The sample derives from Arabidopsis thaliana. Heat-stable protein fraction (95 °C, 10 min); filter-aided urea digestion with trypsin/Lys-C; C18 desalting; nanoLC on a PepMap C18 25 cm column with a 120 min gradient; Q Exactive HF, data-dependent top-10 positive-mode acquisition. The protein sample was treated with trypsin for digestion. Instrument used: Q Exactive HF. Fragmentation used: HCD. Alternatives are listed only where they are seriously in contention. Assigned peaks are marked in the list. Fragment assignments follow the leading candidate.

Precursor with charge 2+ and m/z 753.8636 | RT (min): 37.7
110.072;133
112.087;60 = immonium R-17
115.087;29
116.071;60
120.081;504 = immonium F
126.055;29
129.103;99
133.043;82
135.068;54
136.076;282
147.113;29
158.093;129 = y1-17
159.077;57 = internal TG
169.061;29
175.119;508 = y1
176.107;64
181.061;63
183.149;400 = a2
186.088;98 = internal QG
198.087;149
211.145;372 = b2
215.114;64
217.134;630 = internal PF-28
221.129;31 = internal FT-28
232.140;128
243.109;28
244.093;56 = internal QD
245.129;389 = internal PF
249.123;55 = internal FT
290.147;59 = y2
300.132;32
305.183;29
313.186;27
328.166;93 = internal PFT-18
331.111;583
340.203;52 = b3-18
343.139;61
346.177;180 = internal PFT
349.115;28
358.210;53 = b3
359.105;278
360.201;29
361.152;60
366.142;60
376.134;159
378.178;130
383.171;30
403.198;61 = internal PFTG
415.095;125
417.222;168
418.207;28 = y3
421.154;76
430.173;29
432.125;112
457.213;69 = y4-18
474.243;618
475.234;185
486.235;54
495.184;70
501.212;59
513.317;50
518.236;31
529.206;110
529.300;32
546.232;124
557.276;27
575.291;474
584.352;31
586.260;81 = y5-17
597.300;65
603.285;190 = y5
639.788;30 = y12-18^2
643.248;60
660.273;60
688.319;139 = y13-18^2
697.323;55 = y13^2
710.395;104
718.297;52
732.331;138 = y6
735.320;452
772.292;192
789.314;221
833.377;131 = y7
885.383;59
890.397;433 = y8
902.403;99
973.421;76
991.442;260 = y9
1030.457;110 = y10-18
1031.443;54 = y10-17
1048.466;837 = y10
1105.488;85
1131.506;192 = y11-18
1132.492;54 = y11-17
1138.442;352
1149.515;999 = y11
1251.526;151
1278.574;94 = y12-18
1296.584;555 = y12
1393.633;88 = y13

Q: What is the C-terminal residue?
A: The residue is arginine (R).

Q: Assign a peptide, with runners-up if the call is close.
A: LPFTGTGTEQGQDR
Conf.: almost certain, 99%
Close rivals: none found

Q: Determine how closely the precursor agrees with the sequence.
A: The calculated m/z is 753.8628, so the error is +1.1 ppm.

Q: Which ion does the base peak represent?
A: The ion at m/z 1149.515 is y11, corresponding to the last 11 residues (TGTGTEQGQDR), charge 1+.

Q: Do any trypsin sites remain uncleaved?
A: None were missed.

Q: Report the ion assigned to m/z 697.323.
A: m/z 697.323: y13^2, the last 13 residues (PFTGTGTEQGQDR), charge 2+.